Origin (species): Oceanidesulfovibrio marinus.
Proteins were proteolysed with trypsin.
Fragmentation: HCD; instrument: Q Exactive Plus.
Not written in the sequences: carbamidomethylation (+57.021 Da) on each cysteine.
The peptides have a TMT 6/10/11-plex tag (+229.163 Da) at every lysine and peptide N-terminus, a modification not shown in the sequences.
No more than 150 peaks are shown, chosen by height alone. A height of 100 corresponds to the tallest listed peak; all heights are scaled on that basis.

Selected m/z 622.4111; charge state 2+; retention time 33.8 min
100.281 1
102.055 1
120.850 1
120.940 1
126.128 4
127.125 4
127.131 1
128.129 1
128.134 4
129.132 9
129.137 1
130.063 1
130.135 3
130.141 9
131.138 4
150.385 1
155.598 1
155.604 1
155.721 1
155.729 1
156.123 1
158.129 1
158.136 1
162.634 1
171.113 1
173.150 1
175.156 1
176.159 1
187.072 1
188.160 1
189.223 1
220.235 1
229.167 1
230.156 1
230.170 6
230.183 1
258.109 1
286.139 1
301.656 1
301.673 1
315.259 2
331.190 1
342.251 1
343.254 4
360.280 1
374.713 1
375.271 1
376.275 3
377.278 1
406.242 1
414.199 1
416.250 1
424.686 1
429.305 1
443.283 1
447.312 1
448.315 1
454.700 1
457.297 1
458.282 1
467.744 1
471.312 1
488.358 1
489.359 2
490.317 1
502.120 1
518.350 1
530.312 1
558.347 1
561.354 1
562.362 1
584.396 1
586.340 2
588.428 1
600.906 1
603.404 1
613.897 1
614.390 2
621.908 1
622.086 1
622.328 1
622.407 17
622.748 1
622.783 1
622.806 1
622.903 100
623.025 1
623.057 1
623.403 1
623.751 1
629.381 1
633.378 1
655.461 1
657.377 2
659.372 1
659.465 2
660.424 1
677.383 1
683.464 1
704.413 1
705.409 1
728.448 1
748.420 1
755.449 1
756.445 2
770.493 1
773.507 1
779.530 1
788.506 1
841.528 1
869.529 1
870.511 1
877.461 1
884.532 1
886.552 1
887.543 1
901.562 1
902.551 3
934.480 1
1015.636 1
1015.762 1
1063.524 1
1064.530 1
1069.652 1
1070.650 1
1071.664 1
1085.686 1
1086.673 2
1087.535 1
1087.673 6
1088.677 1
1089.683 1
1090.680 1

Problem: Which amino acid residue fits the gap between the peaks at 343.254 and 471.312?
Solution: The peaks are 128.058 apart, matching glutamine (Q) with residue mass 128.059.

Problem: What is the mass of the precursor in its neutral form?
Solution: 1242.808 Da, found by subtracting 1.00728 from the m/z and multiplying the difference by 2.

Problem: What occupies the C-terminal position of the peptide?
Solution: Residue: lysine (K).

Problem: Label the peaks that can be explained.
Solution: 376.28 = y1, 490.32 = y2, 561.35 = y3, 660.42 = y4, 773.51 = y5, 901.56 = y6, 343.25 = b1, 471.31 = b2, 584.40 = b3, 683.46 = b4, 884.53 = y6-17, 315.26 = a1, 613.90 = precursor-17^2, 622.41 = precursor^2, 230.17 = cleaved tag, 126.13 = reporter ion, 127.13 = reporter ion, 127.13 = reporter ion, 128.13 = reporter ion, 128.13 = reporter ion, 129.13 = reporter ion, 129.14 = reporter ion, 130.14 = reporter ion, 130.14 = reporter ion, 131.14 = reporter ion, 377.28 = y1 iso1, 562.36 = y3 iso1

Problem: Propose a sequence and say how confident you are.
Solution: LQIVANK
Reliability: near certain
Another precursor seems to contribute: NVSFAEGEVADAAK/3 at m/z 622.67, with 443.28 = b2, 447.31 = y2, 518.35 = y3, 530.31 = b3, 633.38 = y4, 677.38 = b4, 704.41 = y5, 748.42 = b5, 877.46 = b6, 934.48 = b7, 1063.52 = b8